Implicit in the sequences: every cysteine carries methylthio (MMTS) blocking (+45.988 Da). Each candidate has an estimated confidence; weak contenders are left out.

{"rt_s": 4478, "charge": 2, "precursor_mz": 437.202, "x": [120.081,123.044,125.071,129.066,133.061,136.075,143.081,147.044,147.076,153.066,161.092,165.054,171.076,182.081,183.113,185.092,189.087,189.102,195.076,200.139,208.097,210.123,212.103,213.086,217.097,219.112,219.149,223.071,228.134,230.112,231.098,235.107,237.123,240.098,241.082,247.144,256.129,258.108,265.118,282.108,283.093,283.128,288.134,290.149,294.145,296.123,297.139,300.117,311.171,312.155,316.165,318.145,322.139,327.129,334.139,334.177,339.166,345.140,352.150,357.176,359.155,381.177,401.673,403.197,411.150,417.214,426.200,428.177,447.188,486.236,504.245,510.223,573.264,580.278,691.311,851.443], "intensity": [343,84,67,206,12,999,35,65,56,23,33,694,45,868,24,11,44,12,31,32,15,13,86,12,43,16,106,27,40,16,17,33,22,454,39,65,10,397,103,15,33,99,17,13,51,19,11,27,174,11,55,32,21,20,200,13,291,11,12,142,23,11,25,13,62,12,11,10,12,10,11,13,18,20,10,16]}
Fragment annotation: 182.081 y(1); 283.128 y(2); 258.108 b(2); 357.176 b(3); 504.245 b(4); 265.118 y(2)-H2O; 352.150 y(3)-H2O; 240.098 b(2)-H2O; 241.082 b(2)-NH3; 339.166 b(3)-H2O; 486.236 b(4)-H2O; 573.264 b(5)-H2O; 230.112 a(2); 161.092 internal ST-CO; 171.076 internal ST-H2O; 189.087 internal ST; 200.139 internal QV-CO; 217.097 internal FS-H2O; 219.149 internal VF-CO; 228.134 internal QV; 235.107 internal FS; 247.144 internal VF; 316.165 internal VFS-H2O; 334.177 internal VFS; 120.081 imm. F; 136.075 imm. Y
Best match: EQVFSTY 98%
PTMs: none | Elemental formula: C40H56N8O14 | Monoisotopic mass: 872.3916 Da | Matched intensity: 64% | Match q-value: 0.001 | Cleavage: one end was not made by the enzyme | Residues the ladder does not order: E1-Q2

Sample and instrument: The origin of the sample is Marchantia polymorpha. Digested with trypsin. Spectra from Orbitrap Exploris 480, fragmentation method HCD.